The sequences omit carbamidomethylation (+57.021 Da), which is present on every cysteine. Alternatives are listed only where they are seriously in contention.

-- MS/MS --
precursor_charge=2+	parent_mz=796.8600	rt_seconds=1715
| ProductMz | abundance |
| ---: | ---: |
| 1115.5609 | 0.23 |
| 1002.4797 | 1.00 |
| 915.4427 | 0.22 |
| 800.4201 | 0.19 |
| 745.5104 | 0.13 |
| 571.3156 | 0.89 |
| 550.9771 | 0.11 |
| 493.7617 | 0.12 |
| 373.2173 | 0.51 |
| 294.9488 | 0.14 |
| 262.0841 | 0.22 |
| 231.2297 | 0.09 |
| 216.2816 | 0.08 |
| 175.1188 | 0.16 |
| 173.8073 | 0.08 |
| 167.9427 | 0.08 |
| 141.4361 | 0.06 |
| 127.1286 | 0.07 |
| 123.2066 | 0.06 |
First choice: TDNM(+15.99)LSDQTPTPTR
Chance of being right: 0.99
Also possible: -
Modified residues: oxidation on M4
Calculated mass: 1591.7148 Da
Intensity explained: 77%
Cleavages seen: 7 of 13
From protein: Cyclic AMP-responsive element-binding protein 5 (CREB5, Q02930)
Location: 51-64
Organism: Homo sapiens
Order taken from the database: T1-M4, Q8-T9, P10-T11, P12-T13
Fragment ions:
  175.1188 y1 +R
  373.2173 y3 +PT
  571.3156 y5 +PT
  800.4201 y7 +QT
  915.4427 y8 +D
  1002.4797 y9 +S
  1115.5609 y10 +L
  262.0841 internal NM(+15.99)

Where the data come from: Sampled organism(s): Homo sapiens. The proteins had been digested by trypsin. Fragmented using HCD.